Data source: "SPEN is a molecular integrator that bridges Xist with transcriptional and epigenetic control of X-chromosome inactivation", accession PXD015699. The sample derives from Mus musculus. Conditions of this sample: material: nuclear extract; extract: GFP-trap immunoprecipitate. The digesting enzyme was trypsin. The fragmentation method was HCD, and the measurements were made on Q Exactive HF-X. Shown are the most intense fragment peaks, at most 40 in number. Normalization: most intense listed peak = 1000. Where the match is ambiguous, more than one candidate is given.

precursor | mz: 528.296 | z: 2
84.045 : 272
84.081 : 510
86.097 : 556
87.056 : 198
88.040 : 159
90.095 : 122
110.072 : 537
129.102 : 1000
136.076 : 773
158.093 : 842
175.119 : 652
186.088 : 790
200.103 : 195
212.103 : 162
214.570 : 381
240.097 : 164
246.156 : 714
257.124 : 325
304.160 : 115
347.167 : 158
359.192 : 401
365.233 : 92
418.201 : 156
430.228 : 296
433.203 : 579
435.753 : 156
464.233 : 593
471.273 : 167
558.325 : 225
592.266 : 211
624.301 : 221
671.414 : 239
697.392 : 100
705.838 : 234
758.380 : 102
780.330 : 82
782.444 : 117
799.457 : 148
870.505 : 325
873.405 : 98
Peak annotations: 359.192 [y_3 +PDK]; 430.228 [y_4 +A]; 558.325 [y_5 +K]; 671.414 [y_6 +L]; 799.457 [y_7 +Q]; 870.505 [y_8 +A]; 435.753 [y_8²⁺]; 471.273 [y_9²⁺ +A]; 186.088 [b_2 +NA]; 257.124 [b_3 +A]; 697.392 [b_7]; 129.102 [y_1-H2O]; 782.444 [y_7-NH3]; 240.097 [b_3-NH3]; 87.056 [a_1]; 158.093 [a_2]; 84.045 [immonium Q-NH3]; 84.081 [immonium K-NH3]; 86.097 [immonium L/I]; 88.040 [immonium D]
Peptide: NAAQLKAPDK
Certainty: 99%
Mods: none; Theoretical neutral mass: 1054.5771 Da; Backbone bonds with an ion: 7 of 9; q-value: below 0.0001; Measured neutral mass: 1054.577 Da; Order not fixed by the main ion series: P8-K10